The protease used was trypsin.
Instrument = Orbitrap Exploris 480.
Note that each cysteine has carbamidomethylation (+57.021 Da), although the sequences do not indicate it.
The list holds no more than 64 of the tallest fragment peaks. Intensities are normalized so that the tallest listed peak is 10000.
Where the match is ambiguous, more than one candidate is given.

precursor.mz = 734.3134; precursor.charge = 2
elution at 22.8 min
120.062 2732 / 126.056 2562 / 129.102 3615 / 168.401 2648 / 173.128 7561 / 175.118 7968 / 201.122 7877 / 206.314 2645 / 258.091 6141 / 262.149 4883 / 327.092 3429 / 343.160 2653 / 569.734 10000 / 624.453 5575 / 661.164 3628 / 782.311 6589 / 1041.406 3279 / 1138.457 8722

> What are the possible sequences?
SLEPCVTSCGDSR
Certainty: almost certain
Alternatives: none

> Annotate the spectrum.
173.128 -> a2 | 175.118 -> y1 | 201.122 -> b2 | 258.091 -> internal PC | 262.149 -> y2 | 569.734 -> y10(2+) | 782.311 -> y7 | 1041.406 -> y9 | 1138.457 -> y10

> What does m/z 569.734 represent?
The peak at m/z 569.734 is y10(2+): the last 10 residues (PCVTSCGDSR), charge 2+.

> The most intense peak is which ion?
The ion at m/z 569.734 is y10(2+), corresponding to the last 10 residues (PCVTSCGDSR), charge 2+.

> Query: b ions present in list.
b2.

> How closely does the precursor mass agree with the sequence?
Using the theoretical m/z of 734.3138, one obtains an error of -0.5 ppm.